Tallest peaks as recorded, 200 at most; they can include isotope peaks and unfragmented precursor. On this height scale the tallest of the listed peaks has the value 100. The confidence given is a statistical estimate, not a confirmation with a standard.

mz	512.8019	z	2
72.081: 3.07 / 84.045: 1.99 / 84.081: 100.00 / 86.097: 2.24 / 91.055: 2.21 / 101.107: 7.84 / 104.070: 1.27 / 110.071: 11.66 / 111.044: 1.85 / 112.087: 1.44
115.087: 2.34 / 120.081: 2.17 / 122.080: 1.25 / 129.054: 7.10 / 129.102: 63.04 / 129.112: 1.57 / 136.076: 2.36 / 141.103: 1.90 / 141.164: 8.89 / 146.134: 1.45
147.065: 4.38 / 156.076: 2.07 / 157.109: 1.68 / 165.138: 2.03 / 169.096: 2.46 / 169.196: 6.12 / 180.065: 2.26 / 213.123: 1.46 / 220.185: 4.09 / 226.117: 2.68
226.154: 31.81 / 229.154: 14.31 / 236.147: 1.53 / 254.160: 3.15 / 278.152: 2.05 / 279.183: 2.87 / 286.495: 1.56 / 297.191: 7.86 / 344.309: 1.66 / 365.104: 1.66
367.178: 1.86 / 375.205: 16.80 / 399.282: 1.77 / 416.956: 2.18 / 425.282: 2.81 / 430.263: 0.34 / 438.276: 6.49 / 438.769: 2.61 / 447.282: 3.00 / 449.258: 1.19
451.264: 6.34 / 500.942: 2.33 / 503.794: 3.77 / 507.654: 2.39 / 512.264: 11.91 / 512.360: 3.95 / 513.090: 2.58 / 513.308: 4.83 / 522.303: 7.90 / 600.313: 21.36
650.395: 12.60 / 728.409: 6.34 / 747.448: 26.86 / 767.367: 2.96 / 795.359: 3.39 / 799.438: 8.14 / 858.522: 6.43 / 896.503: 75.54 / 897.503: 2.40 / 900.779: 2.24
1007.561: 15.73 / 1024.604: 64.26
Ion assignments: 278.152 (y2), 375.205 (y3), 600.313 (y5), 728.409 (y6), 799.438 (y7), 896.503 (y8), 226.154 (b2), 297.191 (b3), 425.282 (b4), 650.395 (b6), 747.448 (b7), 438.276 (b8²⁺), 279.183 (b3-H2O), 858.522 (b8-NH3), 101.107 (a1), 503.794 (precursor-H2O²⁺), 451.264 (int(KPQP)), 522.303 (int(PAKPQ)), 84.045 (Imm-Q-NH3), 84.081 (Imm-K-NH3), 897.503 (y8+i)
Peptide candidates:
* KPAKPQPKM - 0.99
Modifications: none; Monoisotopic mass: 1023.5899 Da; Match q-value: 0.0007; Organism: Homo sapiens; Observed mass: 1023.589 Da; Order taken from the database: P5-Q6

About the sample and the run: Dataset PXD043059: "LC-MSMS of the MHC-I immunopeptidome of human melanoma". Sample organism: Homo sapiens. Sample details: extract: MHC class I immunoprecipitated peptides. Measurement was carried out with no protease digestion. Spectrometer: orbitrap.